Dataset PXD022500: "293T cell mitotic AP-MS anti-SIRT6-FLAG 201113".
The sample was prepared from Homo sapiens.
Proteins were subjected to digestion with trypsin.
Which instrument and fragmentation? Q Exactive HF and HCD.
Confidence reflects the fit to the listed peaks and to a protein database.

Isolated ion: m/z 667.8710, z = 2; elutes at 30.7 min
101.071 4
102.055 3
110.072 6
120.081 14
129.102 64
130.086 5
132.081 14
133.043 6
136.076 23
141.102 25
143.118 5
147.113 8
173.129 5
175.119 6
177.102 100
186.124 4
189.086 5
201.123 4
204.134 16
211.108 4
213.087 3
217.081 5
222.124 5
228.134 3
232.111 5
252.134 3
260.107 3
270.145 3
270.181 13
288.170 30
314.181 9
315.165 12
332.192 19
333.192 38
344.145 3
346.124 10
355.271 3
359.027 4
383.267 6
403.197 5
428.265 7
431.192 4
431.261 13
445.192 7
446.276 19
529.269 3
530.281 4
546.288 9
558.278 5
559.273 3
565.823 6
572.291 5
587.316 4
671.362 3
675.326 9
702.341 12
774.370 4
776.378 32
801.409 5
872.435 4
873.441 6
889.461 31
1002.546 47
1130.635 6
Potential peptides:
  [Carbamidomethyl]-FKLITEDVQGK [90%]
Modifications: carbamidomethylation on the N-terminus; Monoisotopic mass: 1333.7242 Da; Matched intensity: 67%; Cleavages seen: 10 of 10; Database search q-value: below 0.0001
Ion assignments: immonium Q (101.07), immonium E (102.06), immonium F (120.08), y1-18 (129.10), y1-17 (130.09), y1 (147.11), a1 (177.10), y2-18 (186.12), y2 (204.13), VQ internal (228.13), y3-18 (314.18), y3-17 (315.17), y3 (332.19), b2 (333.19), EDV internal (344.15), TED internal (346.12), KLI internal (355.27), b3-18 (428.27), y4 (431.26), TEDV internal (445.19), b3 (446.28), y5 (546.29), y10^2 (565.82), y6 (675.33), y7 (776.38), y8-17 (872.44), y8 (889.46), y9 (1002.55), y10 (1130.64)